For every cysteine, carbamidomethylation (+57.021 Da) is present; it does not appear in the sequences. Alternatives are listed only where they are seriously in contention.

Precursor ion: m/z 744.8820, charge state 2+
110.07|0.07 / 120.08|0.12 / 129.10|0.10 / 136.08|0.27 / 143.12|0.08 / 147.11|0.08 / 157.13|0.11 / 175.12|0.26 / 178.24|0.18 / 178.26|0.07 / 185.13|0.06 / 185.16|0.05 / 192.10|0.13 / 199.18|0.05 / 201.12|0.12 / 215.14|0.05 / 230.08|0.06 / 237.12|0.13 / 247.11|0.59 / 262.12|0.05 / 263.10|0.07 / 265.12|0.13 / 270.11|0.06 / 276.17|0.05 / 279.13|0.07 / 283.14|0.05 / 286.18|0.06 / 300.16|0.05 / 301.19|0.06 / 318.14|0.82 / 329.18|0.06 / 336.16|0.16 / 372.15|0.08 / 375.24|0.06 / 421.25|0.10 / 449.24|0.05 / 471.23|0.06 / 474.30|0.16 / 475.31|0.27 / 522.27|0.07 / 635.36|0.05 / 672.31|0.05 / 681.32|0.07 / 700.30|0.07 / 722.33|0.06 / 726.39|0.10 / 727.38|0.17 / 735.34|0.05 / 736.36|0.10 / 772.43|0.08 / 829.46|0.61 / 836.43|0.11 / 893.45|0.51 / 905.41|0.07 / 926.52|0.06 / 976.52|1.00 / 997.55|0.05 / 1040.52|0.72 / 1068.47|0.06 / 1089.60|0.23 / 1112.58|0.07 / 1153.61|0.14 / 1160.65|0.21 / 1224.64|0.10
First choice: YTAIFGSNIM[+15.9949]VTR [confident, 99%]
Modifications: oxidation on M10
Formula: C66H105N17O20S
Monoisotopic mass: 1487.7443 Da
Precursor mass error: +3.5 ppm
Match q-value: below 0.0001
Peak assignments:
| m/z | ion |
|---|---|
| 120.08 | immonium F |
| 136.08 | immonium Y |
| 157.13 | int(AI-CO) |
| 175.12 | y1 |
| 185.13 | int(AI) |
| 201.12 | int(VT) |
| 237.12 | a2 |
| 247.11 | b2-H2O |
| 265.12 | b2 |
| 276.17 | y2 |
| 286.18 | int(TAI) |
| 318.14 | b3-H2O |
| 336.16 | b3 |
| 375.24 | y3 |
| 421.25 | a4 |
| 449.24 | b4 |
| 522.27 | y4 |
| 635.36 | y5 |
| 736.36 | precursor-NH3^2+ |
| 772.43 | y7-CH4SO |
| 829.46 | y8-CH4SO |
| 836.43 | y7 |
| 893.45 | y8 |
| 976.52 | y9-CH4SO |
| 1040.52 | y9 |
| 1089.60 | y10-CH4SO |
| 1153.61 | y10 |
| 1160.65 | y11-CH4SO |
| 1224.64 | y11 |

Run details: The biological material was derived from Moorella thermoacetica ATCC 39073. Recorded for this sample: strain: ATCC 39073. The sample was digested using trypsin. Mass spectrometer Orbitrap Fusion Lumos, fragmentation HCD.